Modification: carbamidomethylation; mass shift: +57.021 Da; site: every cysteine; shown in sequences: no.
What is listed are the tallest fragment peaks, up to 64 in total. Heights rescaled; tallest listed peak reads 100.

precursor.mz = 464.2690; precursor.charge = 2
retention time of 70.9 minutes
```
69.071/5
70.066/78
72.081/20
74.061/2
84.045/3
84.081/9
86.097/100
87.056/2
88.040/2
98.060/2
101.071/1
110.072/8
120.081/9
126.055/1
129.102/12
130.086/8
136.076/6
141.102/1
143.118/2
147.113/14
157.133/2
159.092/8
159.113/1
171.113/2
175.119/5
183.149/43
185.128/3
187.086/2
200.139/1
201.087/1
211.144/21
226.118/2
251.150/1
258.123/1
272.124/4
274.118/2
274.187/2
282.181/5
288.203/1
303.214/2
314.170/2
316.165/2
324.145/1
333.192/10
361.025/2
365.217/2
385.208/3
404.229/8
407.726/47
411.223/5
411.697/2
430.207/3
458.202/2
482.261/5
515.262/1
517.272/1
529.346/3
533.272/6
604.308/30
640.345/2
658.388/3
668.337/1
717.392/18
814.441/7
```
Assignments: y1 at 147.113, y2 at 333.192, y3 at 404.229, y4 at 533.272, y5 at 604.308, y6 at 717.392, y7 at 814.441, y7^2 at 407.726, b2 at 211.144, y1-H2O at 129.102, y1-NH3 at 130.086, y2-NH3 at 316.165, y4-H2O at 515.262, a2 at 183.149, internal-LA-CO at 157.133, internal-LA at 185.128, internal-AE at 201.087, internal-AW at 258.123, internal-AEA at 272.124, internal-PLA at 282.181, internal-LAE at 314.170, internal-LAEA at 385.208, internal-PLAE at 411.223, internal-AEAW at 458.202, internal-PLAEA at 482.261, internal-PLAEAW at 668.337, imm(P) at 70.066, imm(E-H2O) at 84.045, imm(K-NH3) at 84.081, imm(L/I) at 86.097, imm(W) at 159.092
Rank 1: IPLAEAWK
Estimated confidence: 0.99
Error: +1.0 ppm | Share of listed intensity explained: 82% | Bonds covered: 7 of 7 | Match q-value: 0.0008 | Species: Dicentrarchus labrax | Neutral mass: 926.523 Da | Order not fixed by the main ion series: none

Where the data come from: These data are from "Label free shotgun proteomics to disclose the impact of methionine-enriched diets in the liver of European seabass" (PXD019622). The sample was sourced from Dicentrarchus labrax. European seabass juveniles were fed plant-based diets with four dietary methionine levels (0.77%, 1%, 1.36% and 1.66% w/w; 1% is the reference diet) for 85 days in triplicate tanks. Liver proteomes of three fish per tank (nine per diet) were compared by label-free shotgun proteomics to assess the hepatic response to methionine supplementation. Sample conditions: material: liver; time: 85 days of feeding. Digest: trypsin. For these measurements the instrument was Q Exactive.